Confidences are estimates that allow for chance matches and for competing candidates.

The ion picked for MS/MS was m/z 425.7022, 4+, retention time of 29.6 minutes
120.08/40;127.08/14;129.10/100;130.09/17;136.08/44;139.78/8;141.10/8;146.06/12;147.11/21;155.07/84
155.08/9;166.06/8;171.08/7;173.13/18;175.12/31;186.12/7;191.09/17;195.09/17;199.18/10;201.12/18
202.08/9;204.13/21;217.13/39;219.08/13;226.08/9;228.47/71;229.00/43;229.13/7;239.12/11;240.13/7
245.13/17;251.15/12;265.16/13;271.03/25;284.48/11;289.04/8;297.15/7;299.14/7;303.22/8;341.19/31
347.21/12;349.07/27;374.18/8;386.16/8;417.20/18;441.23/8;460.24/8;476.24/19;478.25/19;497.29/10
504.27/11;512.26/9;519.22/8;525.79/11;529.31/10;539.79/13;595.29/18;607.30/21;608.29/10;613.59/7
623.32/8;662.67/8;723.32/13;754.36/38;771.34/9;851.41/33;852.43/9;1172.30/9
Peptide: MSTSQNSIPFEHHGK
ID confidence: 0.99
PTMs: none
Molecular formula: C72H110N22O24S
Calculated monoisotopic mass: 1698.7784 Da
Precursor error: +0.8 ppm
Intensity explained: 33%
Bonds covered: 8 of 14
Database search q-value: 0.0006
Source protein: Isoform 2 of Casein kinase I isoform delta (CSNK1D, P48730-2)
Position in protein: 395-409
Species: Homo sapiens
Neutral mass: 1698.780 Da
Residues the ladder does not order: M1-S2, T3-I8
Fragment matches: y1 = 147.11; y2 = 204.13; y3 = 341.19; y4 = 478.25; y5 = 607.30; y6 = 754.36; y7 = 851.41; y7³⁺ = 284.48; b2 = 219.08; y1-H2O = 129.10; y1-NH3 = 130.09; y2-H2O = 186.12; y7-H2O²⁺ = 417.20; a2 = 191.09; imm F = 120.08

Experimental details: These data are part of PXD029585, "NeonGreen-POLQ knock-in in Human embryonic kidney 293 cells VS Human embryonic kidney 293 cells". Organism: Homo sapiens. Sample conditions: strain: HEK-293T; material: nuclear extract; extract: mNeonGreen-Trap immunoprecipitation. The digestion used trypsin. Fragmentation by HCD; spectra measured on Orbitrap Exploris 480.